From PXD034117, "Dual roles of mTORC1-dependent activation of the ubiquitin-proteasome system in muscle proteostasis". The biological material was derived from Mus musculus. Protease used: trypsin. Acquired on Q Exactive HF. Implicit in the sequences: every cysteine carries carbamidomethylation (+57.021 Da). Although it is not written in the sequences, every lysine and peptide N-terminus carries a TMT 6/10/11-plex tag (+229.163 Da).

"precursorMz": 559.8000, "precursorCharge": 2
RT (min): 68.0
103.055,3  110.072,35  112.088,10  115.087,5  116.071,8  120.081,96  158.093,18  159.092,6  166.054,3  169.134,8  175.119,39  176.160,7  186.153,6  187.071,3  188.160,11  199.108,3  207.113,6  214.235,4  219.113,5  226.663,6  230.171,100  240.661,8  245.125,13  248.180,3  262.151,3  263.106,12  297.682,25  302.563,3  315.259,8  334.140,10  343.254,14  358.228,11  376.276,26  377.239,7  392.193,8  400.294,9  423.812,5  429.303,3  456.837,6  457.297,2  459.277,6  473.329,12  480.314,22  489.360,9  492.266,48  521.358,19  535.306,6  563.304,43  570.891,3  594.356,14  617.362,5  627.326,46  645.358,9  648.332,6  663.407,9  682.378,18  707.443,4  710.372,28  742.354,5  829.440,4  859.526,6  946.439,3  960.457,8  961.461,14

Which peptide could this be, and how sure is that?
FDAFFSR
Confidence in the match: almost certain

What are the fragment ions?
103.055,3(?)  110.072,35(?)  112.088,10(imm. R-NH3)  115.087,5(?)  116.071,8(?)  120.081,96(imm. F)  158.093,18(y1-NH3)  159.092,6(?)  166.054,3(?)  169.134,8(?)  175.119,39(y1)  176.160,7(?)  186.153,6(?)  187.071,3(?)  188.160,11(?)  199.108,3(?)  207.113,6(?)  214.235,4(?)  219.113,5(?)  226.663,6(?)  230.171,100(cleaved tag)  240.661,8(?)  245.125,13(y2-NH3)  248.180,3(?)  262.151,3(y2)  263.106,12(?)  297.682,25(?)  302.563,3(?)  315.259,8(?)  334.140,10(internal-DAF)  343.254,14(?)  358.228,11(?)  376.276,26(?)  377.239,7(b1)  392.193,8(y3-NH3)  400.294,9(?)  423.812,5(?)  429.303,3(?)  456.837,6(?)  457.297,2(?)  459.277,6(?)  473.329,12(?)  480.314,22(?)  489.360,9(?)  492.266,48(b2)  521.358,19(?)  535.306,6(a3)  563.304,43(b3)  570.891,3(?)  594.356,14(?)  617.362,5(?)  627.326,46(y5)  645.358,9(?)  648.332,6(?)  663.407,9(?)  682.378,18(a4)  707.443,4(?)  710.372,28(b4)  742.354,5(y6)  829.440,4(?)  859.526,6(?)  946.439,3(?)  960.457,8(?)  961.461,14(?)

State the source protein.
Inhibitor of carbonic anhydrase (Inhca, Q9DBD0), residues 496 to 502.

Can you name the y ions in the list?
y1, y2, y5 and y6.

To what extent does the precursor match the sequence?
Calculation gives m/z 559.7952, hence an error of +8.5 ppm.